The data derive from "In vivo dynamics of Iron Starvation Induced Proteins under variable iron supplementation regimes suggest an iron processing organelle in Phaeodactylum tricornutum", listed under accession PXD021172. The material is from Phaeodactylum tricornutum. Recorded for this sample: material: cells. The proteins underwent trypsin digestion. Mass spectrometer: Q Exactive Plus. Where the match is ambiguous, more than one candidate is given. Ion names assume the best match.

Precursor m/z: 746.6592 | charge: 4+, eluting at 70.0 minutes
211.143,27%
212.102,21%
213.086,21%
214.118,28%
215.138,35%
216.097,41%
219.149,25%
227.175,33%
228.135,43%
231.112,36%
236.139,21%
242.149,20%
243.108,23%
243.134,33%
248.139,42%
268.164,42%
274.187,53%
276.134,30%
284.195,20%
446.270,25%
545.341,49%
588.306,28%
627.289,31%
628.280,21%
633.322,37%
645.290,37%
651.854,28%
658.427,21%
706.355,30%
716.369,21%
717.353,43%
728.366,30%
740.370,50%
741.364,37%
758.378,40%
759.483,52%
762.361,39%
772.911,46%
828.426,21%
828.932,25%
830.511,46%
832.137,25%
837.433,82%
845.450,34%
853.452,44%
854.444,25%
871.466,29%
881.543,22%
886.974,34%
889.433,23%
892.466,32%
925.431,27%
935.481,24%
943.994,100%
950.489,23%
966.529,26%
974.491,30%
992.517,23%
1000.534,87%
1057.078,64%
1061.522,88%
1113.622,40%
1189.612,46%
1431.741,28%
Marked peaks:
212.102,int. NP
214.118,int. NV
215.138,int. EL-CO
216.097,int. TN
227.175,int. IL
228.135,int. LN
243.134,int. EL
248.139,a2
268.164,int. PGI
274.187,y2
276.134,b2
284.195,int. GIL
588.306,y5
627.289,b6-H2O
628.280,b6-NH3
645.290,b6
651.854,y11 2+
716.369,y12 2+
717.353,y6
740.370,b7-H2O
741.364,b7-NH3
758.378,b7
772.911,y13 2+
828.426,y7-NH3
828.932,y14-NH3 2+
837.433,y14 2+
845.450,y7
853.452,b8-H2O
854.444,b8-NH3
871.466,b8
886.974,y15 2+
935.481,y16-NH3 2+
943.994,y16 2+
966.529,b9-H2O
974.491,y8
1000.534,y17 2+
1057.078,y18 2+
1061.522,y9
1113.622,y19 2+
1189.612,y10
1431.741,y12
Top hit: QFTNPGILLLNVELELKSEKENAEVR
Confidence in the match: 99%
Mods: none; Formula: C132H219N35O43; Calculated mass: 2982.6026 Da; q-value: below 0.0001; Measured neutral mass: 2982.608 Da; Order not fixed by the main ion series: Q1-F2, T3-G6, N22-E24, V25-R26